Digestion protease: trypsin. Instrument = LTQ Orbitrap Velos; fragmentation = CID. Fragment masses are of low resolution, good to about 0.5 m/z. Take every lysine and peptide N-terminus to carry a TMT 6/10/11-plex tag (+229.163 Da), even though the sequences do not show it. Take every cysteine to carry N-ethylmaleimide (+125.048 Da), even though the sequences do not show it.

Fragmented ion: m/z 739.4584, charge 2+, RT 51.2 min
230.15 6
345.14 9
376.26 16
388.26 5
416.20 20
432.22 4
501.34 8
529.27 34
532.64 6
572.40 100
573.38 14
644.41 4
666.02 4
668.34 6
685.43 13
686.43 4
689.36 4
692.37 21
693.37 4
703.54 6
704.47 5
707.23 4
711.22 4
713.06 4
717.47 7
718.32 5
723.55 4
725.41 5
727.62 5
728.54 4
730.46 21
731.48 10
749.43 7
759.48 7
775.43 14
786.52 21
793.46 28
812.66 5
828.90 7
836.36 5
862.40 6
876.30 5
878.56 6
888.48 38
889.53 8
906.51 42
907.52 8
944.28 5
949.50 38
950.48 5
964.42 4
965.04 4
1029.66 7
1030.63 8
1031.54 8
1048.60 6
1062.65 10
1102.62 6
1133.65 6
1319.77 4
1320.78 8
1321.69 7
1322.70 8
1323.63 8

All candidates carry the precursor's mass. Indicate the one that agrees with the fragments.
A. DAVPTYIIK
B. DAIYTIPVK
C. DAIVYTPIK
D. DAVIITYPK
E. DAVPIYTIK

Answer: B

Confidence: 99%
Annotated peaks: 376.26 = y1 | 572.40 = y3 | 685.43 = y4 | 786.52 = y5 | 949.50 = y6 | 1062.65 = y7 | 1133.65 = y8 | 345.14 = b1 | 416.20 = b2 | 529.27 = b3 | 692.37 = b4 | 793.46 = b5 | 906.51 = b6 | 1102.62 = b8 | 668.34 = y4-17 | 775.43 = b5-18 | 888.48 = b6-18 | 388.26 = a2 | 501.34 = a3 | 878.56 = a6 | 730.46 = parent-18^2 | 573.38 = y3 13C | 686.43 = y4 13C | 693.37 = b4 13C | 889.53 = b6-18 13C | 907.52 = b6 13C | 950.48 = y6 13C